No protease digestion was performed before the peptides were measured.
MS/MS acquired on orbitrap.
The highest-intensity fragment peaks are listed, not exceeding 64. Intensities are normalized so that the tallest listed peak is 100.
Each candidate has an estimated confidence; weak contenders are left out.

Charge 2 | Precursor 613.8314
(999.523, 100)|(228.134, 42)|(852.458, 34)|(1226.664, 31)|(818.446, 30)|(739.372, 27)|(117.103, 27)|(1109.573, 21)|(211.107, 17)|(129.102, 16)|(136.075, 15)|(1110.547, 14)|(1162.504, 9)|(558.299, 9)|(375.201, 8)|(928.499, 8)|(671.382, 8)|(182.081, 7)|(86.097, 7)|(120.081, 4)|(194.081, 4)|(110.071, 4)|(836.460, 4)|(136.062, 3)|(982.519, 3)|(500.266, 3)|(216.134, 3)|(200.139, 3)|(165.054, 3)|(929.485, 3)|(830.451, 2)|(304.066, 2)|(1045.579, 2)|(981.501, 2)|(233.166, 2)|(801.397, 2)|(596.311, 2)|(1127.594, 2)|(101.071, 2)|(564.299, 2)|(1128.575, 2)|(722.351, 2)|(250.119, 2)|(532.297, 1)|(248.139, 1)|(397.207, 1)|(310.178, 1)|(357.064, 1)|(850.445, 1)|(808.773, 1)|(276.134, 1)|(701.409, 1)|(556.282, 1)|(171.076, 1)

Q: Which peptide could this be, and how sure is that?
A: VQFIGRESKY
Confidence: 0.99

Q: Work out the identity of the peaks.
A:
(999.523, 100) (y8)|(228.134, 42) (b2)|(852.458, 34) (y7)|(1226.664, 31) (n/a)|(818.446, 30) (n/a)|(739.372, 27) (y6)|(117.103, 27) (n/a)|(1109.573, 21) (y9-H2O)|(211.107, 17) (b2-NH3)|(129.102, 16) (n/a)|(136.075, 15) (immonium Y)|(1110.547, 14) (n/a)|(1162.504, 9) (n/a)|(558.299, 9) (n/a)|(375.201, 8) (b3)|(928.499, 8) (n/a)|(671.382, 8) (n/a)|(182.081, 7) (y1)|(86.097, 7) (immonium L/I)|(120.081, 4) (immonium F)|(194.081, 4) (n/a)|(110.071, 4) (n/a)|(836.460, 4) (n/a)|(136.062, 3) (n/a)|(982.519, 3) (n/a)|(500.266, 3) (y8++)|(216.134, 3) (internal-SK)|(200.139, 3) (a2)|(165.054, 3) (n/a)|(929.485, 3) (n/a)|(830.451, 2) (b7)|(304.066, 2) (n/a)|(1045.579, 2) (b9)|(981.501, 2) (n/a)|(233.166, 2) (n/a)|(801.397, 2) (n/a)|(596.311, 2) (n/a)|(1127.594, 2) (y9)|(101.071, 2) (immonium Q)|(564.299, 2) (y9++)|(1128.575, 2) (n/a)|(722.351, 2) (y6-NH3)|(250.119, 2) (n/a)|(532.297, 1) (n/a)|(248.139, 1) (internal-QF-CO)|(397.207, 1) (y3)|(310.178, 1) (y2)|(357.064, 1) (n/a)|(850.445, 1) (n/a)|(808.773, 1) (n/a)|(276.134, 1) (internal-QF)|(701.409, 1) (b6)|(556.282, 1) (n/a)|(171.076, 1) (n/a)

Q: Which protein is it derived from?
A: Mitochondrial carrier homolog 2 (MTCH2, Q9Y6C9), residues 150 to 159.

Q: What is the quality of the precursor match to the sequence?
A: The calculated value is m/z 613.8300, and the resulting error is +2.2 ppm.

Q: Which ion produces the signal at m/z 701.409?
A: The peak at m/z 701.409 belongs to b6, i.e. the first 6 residues (VQFIGR), charge 1+.

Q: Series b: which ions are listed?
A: b2, b3, b6, b7 and b9.